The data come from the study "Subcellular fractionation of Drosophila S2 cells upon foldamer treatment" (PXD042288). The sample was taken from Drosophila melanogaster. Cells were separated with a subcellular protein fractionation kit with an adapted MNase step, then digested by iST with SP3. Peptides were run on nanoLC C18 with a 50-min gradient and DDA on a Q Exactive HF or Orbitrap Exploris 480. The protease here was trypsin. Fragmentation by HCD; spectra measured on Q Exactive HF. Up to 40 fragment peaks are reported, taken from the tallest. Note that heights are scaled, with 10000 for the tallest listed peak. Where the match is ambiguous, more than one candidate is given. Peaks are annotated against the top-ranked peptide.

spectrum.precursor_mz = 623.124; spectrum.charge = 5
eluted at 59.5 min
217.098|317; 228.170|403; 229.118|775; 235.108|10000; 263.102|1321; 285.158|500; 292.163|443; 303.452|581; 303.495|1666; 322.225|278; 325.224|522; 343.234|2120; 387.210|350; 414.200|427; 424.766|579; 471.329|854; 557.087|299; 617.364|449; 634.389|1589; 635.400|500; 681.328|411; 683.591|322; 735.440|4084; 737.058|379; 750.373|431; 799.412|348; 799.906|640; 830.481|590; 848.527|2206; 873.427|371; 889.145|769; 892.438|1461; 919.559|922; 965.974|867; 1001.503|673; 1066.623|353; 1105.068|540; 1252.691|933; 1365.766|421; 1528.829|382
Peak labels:
- y3 +PVK, 343.234
- y4 +K, 471.329
- y5 +Y, 634.389
- y6 +T, 735.440
- y7 +L, 848.527
- y7(2+), 424.766
- y8 +A, 919.559
- y9 +F, 1066.623
- y11 +GE, 1252.691
- y12 +L, 1365.766
- y13 +Y, 1528.829
- y19(2+), 1105.068
- y19(3+), 737.058
- b2 +DF, 263.102
- y2-H2O, 228.170
- y3-H2O, 325.224
- y5-NH3, 617.364
- a2, 235.108
- internal VE, 229.118
- internal YK, 292.163
- internal GQVE, 414.200
Peptide call: DFGQVEVKPEM(ox)IGHYLGEFALTYKPVK, highly likely, 90%
PTMs: oxidation on M11
Molecular formula: C145H219N33O41S
Explained intensity: 72%
Species: Drosophila melanogaster
Order taken from the database: D1-F2, G3-K8, P9-H14, G17-E18, P25-K27